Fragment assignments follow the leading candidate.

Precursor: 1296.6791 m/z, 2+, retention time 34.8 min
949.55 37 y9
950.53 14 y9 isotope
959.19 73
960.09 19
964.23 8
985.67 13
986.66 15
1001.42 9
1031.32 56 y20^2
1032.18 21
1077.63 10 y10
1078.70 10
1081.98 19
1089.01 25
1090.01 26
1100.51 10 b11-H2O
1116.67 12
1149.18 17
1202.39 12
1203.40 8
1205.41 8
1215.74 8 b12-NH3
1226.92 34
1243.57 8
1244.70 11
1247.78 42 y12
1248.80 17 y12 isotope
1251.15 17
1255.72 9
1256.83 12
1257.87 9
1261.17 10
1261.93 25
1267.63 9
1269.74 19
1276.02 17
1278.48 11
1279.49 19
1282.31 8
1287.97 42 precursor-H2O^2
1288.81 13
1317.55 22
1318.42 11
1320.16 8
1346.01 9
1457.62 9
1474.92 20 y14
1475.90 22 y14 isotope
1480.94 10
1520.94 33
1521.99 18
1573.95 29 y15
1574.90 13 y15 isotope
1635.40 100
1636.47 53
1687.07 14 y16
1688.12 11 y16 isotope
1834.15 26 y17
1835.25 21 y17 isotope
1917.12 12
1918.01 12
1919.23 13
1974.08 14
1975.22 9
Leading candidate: EASEDGAVFIVNIGLKPAATLGEYK (prob. 0.90)
Modified residues: none | Chemical formula: C117H186N28O38 | Monoisotopic mass: 2591.3483 Da | Explained intensity: 31% | Backbone bonds with an ion: 8 of 24 | Order not fixed by the main ion series: E1-D5, G6-V8, N12-I13, G14-L15, P17-K25

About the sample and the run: The analysed material came from Eubacterium limosum. Sample conditions: strain: ATCC 8486; material: cells; medium: defined medium with 50 mM proline betaine; treatment: growth substrate proline betaine. Cleavage enzyme: trypsin. Instrument: Orbitrap Fusion. Fragment tolerance: 0.5 m/z.